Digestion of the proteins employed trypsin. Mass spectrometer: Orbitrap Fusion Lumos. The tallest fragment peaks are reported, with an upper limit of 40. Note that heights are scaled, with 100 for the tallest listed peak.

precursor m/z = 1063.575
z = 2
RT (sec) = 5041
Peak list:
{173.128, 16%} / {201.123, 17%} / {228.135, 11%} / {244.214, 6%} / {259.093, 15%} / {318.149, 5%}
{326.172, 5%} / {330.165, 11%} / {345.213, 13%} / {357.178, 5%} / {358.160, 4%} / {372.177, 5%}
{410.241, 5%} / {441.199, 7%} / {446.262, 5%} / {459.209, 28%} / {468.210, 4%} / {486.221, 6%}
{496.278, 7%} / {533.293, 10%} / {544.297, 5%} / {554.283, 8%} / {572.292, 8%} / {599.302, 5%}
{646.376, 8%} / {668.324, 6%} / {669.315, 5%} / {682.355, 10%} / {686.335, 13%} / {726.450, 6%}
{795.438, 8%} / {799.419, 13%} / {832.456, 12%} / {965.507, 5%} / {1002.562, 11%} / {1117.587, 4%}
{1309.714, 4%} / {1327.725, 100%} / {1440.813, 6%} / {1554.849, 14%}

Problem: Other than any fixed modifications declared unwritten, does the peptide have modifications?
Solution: None.

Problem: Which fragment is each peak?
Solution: 345.213 y3, 446.262 y4, 533.293 y5, 646.376 y6, 832.456 y7, 1002.562 y9, 1117.587 y10, 1327.725 y12, 1440.813 y13, 1554.849 y14, 201.123 b2, 330.165 b3, 459.209 b4, 572.292 b5, 686.335 b6, 799.419 b7, 1309.714 y12-H2O, 441.199 b4-H2O, 554.283 b5-H2O, 668.324 b6-H2O, 669.315 b6-NH3, 173.128 a2, 544.297 a5, 228.135 IN internal, 259.093 EE internal, 326.172 PID internal, 357.178 EIN internal, 358.160 VEE internal, 372.177 EEI internal, 486.221 EEIN internal, 496.278 PIDGI internal, 682.355 PIDGIW internal

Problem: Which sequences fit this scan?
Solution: TVEEINIPIDGIWISTPTK (0.99)

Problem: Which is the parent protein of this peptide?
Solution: Oxidoreductase, putative (EHI_125740, C4LVW1), residues 56 to 74.

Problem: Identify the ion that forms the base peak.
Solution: The peak at m/z 1327.725 comes from y12, that is, the last 12 residues (PIDGIWISTPTK), charge 1+.

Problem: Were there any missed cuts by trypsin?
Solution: No site was missed.

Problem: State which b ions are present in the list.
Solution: b2, b3, b4, b5, b6 and b7.